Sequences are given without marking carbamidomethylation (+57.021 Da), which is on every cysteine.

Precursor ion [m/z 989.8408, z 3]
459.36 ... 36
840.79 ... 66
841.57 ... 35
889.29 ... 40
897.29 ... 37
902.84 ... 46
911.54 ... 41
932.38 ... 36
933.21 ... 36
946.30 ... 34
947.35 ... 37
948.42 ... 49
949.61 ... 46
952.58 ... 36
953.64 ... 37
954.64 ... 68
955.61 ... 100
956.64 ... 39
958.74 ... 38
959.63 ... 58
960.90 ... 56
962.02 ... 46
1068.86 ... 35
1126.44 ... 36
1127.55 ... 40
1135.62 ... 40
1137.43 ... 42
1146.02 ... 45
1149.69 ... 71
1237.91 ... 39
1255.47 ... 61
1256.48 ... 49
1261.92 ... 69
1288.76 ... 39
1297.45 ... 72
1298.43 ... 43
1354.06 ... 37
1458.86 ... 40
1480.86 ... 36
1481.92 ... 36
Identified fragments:
1297.45	y(25)²⁺
1261.92	y(24)²⁺
1255.47	b(23)²⁺
960.90	b(18)²⁺
1146.02	b(21)²⁺
911.54	b(17)²⁺
1458.86	y(14)
1354.06	y(26)²⁺
459.36	y(5)
Candidate: NFLAGSKDNVISQIPSQVQELAFPGSAK and a sodium ion in place of a proton (+21.982 Da), position not fixed by the fragments, 0.40
Observed mass: 2966.501 Da

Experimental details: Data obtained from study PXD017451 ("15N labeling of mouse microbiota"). Conditions of this sample: organism: Mus musculus gut microbiota; material: stool; treatment: 15N-labelled diet; mixture: labelled sample plus unlabelled day 0 reference. The protease here was trypsin. Instrument and fragmentation method: LTQ Orbitrap Elite, CID. Fragments were measured at unit resolution, so match them within 0.5 m/z.